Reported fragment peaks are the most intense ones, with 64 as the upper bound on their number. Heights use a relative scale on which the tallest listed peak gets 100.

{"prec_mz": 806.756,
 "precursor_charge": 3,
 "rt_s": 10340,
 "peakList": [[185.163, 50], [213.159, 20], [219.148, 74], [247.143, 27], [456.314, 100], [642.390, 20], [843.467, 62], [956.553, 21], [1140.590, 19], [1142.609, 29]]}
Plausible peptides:
- VLC(mmts)GSPGYINLLDALNSWPLVK, 0.90
Calculated mass: 2417.2487 Da | Matched intensity: 72% | Bond coverage: 6 of 21 | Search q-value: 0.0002 | Source protein: Bifunctional purine biosynthesis protein ADE17 (ADE17, P38009) | Position in protein: 230-251 | Observed mass: 2417.246 Da
Fragment matches: 185.163 is a2, 213.159 is b2, 456.314 is y4, 642.390 is y5, 843.467 is y7, 956.553 is y8, 1142.609 is y10

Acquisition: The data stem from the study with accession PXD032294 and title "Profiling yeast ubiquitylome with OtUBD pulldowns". Origin (species): Saccharomyces cerevisiae. Experimental condition: material: whole cell lysate, affinity pulldown eluate; medium: YPD; time: mid-exponential phase. Protein digestion was performed with trypsin. Acquired on Q Exactive.